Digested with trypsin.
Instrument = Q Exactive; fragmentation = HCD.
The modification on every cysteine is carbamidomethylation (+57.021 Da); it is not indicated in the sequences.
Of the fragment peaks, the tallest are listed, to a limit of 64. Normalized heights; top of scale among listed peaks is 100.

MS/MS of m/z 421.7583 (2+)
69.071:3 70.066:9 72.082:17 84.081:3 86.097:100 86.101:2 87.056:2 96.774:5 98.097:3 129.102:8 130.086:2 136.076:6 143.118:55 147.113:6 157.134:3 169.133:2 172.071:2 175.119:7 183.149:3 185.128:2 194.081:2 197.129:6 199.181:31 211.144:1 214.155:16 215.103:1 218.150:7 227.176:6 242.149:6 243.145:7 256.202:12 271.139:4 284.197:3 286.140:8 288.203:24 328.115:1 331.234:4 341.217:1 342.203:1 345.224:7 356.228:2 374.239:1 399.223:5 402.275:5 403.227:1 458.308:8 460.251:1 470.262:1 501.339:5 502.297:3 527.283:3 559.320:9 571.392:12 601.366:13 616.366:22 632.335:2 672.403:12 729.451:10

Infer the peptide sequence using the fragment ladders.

The uncharged mass of the precursor at m/z 421.7583 (2+) is 841.502 Da.

The y ions, taken from the C-terminus, build up from water plus a proton (19.018):
y1 175.119: +156.101 = R
y2 288.203: +113.084 = L/I
y3 403.227: +115.024 = D
y4 460.251: +57.024 = G
y5 559.320: +99.069 = V
y6 672.403: +113.083 = L/I
Spacing between the final y ion and MH+: 170.11 = a gap that fits A + V, or G + L/I (order open)

Partial sequence: (170.11 Da)LVGDLR. Read L as L or I.

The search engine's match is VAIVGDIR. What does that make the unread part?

- VA: calculated 170.106, observed 170.11
Its calculated mass is 841.502 Da, and the precursor gives 841.502.

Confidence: near certain, 98%
Peak identities:
y1	175.119
y2	288.203
y3	403.227
y4	460.251
y5	559.320
y6	672.403
b3	284.197
a2	143.118
a3	256.202
internal AI-CO	157.134
internal AI	185.128
internal GDI	286.140
internal AIVG	341.217
imm V	72.082
imm L/I	86.097
Probable second peptide in the scan: ILDVALAK/2 at m/z 421.77, with y1 147.113, y2 218.150, b2 227.176, y3 331.234, b3 342.203, y5 501.339, y6 616.366, y7 729.451